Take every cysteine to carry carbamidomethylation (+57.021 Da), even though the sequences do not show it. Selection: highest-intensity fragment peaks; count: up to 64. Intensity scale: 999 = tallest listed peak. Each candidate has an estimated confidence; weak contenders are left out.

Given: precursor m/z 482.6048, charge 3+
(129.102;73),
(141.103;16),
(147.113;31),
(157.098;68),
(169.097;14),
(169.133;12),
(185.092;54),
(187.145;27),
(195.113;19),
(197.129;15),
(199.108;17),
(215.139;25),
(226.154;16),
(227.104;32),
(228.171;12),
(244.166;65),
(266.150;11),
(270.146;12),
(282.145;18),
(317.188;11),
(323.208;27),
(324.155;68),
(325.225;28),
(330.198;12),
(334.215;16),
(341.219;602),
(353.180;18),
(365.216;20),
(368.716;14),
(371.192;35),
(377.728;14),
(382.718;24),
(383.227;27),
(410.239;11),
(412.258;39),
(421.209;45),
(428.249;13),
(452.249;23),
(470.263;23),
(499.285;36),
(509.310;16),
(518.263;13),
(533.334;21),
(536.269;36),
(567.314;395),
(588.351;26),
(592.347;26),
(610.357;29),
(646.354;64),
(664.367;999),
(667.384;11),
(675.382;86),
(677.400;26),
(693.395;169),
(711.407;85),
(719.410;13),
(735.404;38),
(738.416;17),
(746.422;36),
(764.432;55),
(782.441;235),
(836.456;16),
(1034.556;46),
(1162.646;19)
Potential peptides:
* SPVKPTTAPPEPPK (confidence 99%)
PTMs: none
Chemical formula: C66H108N16O20
Calculated mass: 1444.7926 Da
Precursor mass error: -0.0 ppm
Backbone bonds with an ion: 12 of 13
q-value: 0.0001
Protein match: Protein 4.1 homolog isoform X1 (LOC113494423, A0A7E5VJS5)
Protein's organism: Trichoplusia ni
Neutral mass: 1444.793 Da
Order not fixed by the main ion series: S1-P2
Matched peaks: y1 (147.113) | y2 (244.166) | y3 (341.219) | y4 (470.263) | y5 (567.314) | y6 (664.367) | y7 (735.404) | y8 (836.456) | y10 (1034.556) | y11 (1162.646) | b2 (185.092) | b4 (412.258) | b5 (509.310) | b6 (610.357) | b7 (711.407) | b8 (782.441) | y1-H2O (129.102) | y2-H2O (226.154) | y3-H2O (323.208) | y4-H2O (452.249) | y6-H2O (646.354) | b3-H2O (266.150) | b6-H2O (592.347) | b7-H2O (693.395) | b8-H2O (764.432) | b8-H2O²⁺ (382.718) | a2 (157.098) | int. AP-CO (141.103) | int. AP (169.097) | int. PV-CO (169.133) | int. PP (195.113) | int. PV (197.129) | int. PT (199.108) | int. PE (227.104) | int. VK (228.171) | int. TAP (270.146) | int. PPE (324.155) | int. PVK (325.225) | int. PTTA (371.192) | int. PPEP (421.209) | int. KPTT (428.249) | int. PPEPP (518.263)

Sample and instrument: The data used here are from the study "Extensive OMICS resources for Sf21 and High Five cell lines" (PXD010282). Species listed for the study: Spodoptera frugiperda and Trichoplusia ni. Experimental condition: strain: High Five; material: cells; extract: tryptic peptides, high pH reversed-phase prefractionated; method: MaxQuant Andromeda peak list, HCD FTMS. The enzyme used for digestion was trypsin. Fragment m/z values are singly charged equivalents where a charge could be assigned, and as recorded otherwise.